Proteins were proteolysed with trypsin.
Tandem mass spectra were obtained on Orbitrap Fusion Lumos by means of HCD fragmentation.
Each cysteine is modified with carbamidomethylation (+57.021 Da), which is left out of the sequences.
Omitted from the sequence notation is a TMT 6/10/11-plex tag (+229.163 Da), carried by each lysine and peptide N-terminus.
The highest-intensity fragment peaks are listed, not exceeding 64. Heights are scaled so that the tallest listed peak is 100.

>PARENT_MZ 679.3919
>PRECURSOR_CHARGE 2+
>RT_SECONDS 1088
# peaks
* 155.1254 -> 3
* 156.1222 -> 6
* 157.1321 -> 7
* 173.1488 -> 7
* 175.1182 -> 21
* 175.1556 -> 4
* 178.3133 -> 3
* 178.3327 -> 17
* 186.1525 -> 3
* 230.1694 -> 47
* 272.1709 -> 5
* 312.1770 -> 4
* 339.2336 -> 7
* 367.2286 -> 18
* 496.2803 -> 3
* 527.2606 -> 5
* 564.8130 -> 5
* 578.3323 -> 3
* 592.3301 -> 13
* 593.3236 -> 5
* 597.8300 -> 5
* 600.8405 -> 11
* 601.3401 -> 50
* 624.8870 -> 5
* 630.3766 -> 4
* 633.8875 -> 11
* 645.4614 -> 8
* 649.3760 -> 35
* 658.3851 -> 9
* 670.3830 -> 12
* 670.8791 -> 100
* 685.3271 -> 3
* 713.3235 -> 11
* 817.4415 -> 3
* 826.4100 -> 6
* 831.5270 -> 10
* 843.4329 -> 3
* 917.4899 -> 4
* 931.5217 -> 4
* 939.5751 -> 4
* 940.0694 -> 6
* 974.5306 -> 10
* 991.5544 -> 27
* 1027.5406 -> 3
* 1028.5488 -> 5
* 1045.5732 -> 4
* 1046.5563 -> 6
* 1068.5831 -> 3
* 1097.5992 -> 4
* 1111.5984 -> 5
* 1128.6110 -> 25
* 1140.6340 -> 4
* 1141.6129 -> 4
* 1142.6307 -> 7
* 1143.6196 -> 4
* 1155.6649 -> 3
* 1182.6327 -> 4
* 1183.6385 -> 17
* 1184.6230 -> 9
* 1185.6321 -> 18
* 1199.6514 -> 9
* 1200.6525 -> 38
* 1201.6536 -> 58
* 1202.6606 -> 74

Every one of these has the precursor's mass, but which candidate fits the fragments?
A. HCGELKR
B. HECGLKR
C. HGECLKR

A (HCGELKR). b and y ions that find a matching peak: 10 for A, 8 for B and 8 for C.

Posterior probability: 99%
Annotation:
m/z 175.12: y1
m/z 230.17: intact tag
m/z 339.23: a1
m/z 367.23: b1
m/z 496.28: y6 2+
m/z 527.26: b2
m/z 592.33: b6 2+
m/z 645.46: y3
m/z 670.38: precursor-H2O 2+
m/z 670.88: precursor-NH3 2+
m/z 685.33: a4
m/z 713.32: b4
m/z 826.41: b5
m/z 831.53: y5
m/z 974.53: y6-NH3
m/z 991.55: y6